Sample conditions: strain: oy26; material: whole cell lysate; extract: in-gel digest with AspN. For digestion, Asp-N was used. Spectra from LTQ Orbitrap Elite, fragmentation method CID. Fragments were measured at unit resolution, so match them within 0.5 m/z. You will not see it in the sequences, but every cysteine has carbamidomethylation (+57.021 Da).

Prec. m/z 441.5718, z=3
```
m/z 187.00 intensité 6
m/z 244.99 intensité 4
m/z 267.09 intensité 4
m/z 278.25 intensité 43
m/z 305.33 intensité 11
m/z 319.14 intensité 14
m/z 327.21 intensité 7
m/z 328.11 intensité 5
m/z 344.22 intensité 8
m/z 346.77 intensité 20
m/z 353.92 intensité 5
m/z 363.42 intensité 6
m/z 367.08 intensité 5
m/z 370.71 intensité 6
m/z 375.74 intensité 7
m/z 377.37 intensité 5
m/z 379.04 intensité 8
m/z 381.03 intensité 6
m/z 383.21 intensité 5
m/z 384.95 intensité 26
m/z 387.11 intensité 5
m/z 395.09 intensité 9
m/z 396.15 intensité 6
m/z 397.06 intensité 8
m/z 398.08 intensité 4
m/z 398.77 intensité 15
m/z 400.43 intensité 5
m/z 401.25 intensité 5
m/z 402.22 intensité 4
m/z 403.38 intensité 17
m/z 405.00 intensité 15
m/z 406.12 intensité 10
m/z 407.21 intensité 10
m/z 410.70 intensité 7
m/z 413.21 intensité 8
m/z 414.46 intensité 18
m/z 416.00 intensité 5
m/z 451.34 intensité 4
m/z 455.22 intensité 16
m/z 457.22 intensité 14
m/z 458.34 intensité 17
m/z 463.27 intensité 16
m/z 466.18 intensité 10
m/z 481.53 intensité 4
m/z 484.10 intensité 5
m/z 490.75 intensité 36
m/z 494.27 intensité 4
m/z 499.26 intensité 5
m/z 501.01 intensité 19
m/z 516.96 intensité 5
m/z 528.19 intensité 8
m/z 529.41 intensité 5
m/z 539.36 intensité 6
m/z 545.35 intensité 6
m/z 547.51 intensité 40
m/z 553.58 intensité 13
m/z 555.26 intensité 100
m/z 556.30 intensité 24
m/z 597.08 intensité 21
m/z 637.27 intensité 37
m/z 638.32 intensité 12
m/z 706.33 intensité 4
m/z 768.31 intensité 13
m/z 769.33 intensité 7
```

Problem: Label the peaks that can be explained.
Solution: 401.25: y3 +LIR | 458.34: y4 +G | 278.25: y5 2+ +P | 490.75: y8 2+ +RHM | 344.22: b3 +DVE | 637.27: b5 +RH | 319.14: b5 2+ | 768.31: b6 +M | 384.95: b6 2+ | 187.00: a2 | 403.38: y10 3+ or y7-H2O 2+ | 555.26: y5 or y9 2+ | 638.32: b5 isotope | 769.33: b6 isotope

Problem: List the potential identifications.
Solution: DVERHMPGLIR
Match probability: 0.99

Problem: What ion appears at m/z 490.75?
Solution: The identity of the m/z 490.75 peak is y8 2+: the last 8 residues (RHMPGLIR), charge 2+.

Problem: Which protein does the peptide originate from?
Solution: Inorganic pyrophosphatase (ppa1, P19117), residues 175 to 185.